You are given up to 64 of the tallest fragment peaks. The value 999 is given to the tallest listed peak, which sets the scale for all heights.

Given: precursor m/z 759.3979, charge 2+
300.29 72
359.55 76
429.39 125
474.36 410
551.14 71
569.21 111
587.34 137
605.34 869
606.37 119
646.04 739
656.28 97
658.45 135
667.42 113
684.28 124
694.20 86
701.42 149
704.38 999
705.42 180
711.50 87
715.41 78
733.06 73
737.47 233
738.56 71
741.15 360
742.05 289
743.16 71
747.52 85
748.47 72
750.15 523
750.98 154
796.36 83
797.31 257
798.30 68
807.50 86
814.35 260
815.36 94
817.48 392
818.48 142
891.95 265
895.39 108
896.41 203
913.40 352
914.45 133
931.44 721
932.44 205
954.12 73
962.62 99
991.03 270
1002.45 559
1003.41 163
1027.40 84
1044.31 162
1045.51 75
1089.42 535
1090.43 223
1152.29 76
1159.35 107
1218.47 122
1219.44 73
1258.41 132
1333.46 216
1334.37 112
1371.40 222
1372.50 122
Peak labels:
mz,ion
474.36,y4
605.34,y5 +M
704.38,y6 +V
817.48,y7 +L
931.44,y8 +N
1002.45,y9 +A
1089.42,y10 +S
1218.47,y11 +E
1333.46,y12 +D
667.42,y12^2
300.29,b3 +LAD
701.42,b7
814.35,b8 +L
913.40,b9 +V
1044.31,b10 +M
1159.35,b11 +D
1258.41,b12 +V
569.21,b6-18
684.28,b7-17
796.36,b8-18
797.31,b8-17
895.39,b9-18
896.41,b9-17
1027.40,b10-17
587.34,b6 or y5-18
750.15,p-18^2
606.37,y5 isotope
705.42,y6 isotope
798.30,b8-17 isotope
815.36,b8 isotope
818.48,y7 isotope
914.45,b9 isotope
932.44,y8 isotope
1003.41,y9 isotope
1045.51,b10 isotope
1090.43,y10 isotope
1219.44,y11 isotope
1334.37,y12 isotope
Candidates, best first: {"LADESANLVMDVIK": 0.99}
Chemical formula: C65H112N16O23S | Precursor mass error: +0.4 ppm | Backbone bonds with an ion: 11 of 13 | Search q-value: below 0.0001 | Residues the ladder does not order: L1-A2, I13-K14

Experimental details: Source organism: Bemisia tabaci. Recorded for this sample: material: whole adult insects; medium: cotton seedlings. Digestion of the proteins employed trypsin. Spectra were acquired on LTQ Orbitrap Velos. Fragments were measured at unit resolution, so match them within 0.5 m/z.